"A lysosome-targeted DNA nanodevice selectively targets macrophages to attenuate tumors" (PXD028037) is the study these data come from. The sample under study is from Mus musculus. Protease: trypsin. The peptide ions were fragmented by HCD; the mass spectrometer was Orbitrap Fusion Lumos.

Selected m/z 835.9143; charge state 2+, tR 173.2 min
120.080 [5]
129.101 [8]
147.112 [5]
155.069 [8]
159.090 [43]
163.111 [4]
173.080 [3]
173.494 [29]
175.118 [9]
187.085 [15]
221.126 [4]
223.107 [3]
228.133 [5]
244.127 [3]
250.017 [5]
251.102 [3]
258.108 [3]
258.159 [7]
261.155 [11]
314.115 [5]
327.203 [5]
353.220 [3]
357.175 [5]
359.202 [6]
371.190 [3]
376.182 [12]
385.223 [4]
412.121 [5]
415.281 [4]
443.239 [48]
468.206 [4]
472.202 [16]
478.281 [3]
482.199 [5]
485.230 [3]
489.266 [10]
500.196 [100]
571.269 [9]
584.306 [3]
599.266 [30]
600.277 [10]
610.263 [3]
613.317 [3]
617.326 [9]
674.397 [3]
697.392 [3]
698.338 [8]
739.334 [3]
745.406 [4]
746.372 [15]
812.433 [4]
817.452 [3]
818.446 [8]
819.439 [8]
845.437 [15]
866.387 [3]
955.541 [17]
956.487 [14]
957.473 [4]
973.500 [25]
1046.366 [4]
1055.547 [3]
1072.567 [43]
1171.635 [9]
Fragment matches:
- 129.101: y1-18
- 147.112: y1
- 159.090: imm W
- 228.133: int VQ
- 244.127: y2-17
- 258.108: int EQ
- 261.155: y2
- 314.115: b3
- 327.203: int VVQ
- 357.175: int QVE
- 371.190: int EQI
- 376.182: y3
- 385.223: int WVV
- 472.202: a4
- 489.266: y4
- 500.196: b4
- 571.269: a5
- 599.266: b5
- 617.326: y5
- 698.338: b6
- 746.372: y6
- 845.437: y7
- 973.500: y8
- 1055.547: y9-17
- 1072.567: y9
- 1171.635: y10
Top candidate: C[Pyro-carbamidomethyl]GLWVVQVEQIDNK - 0.70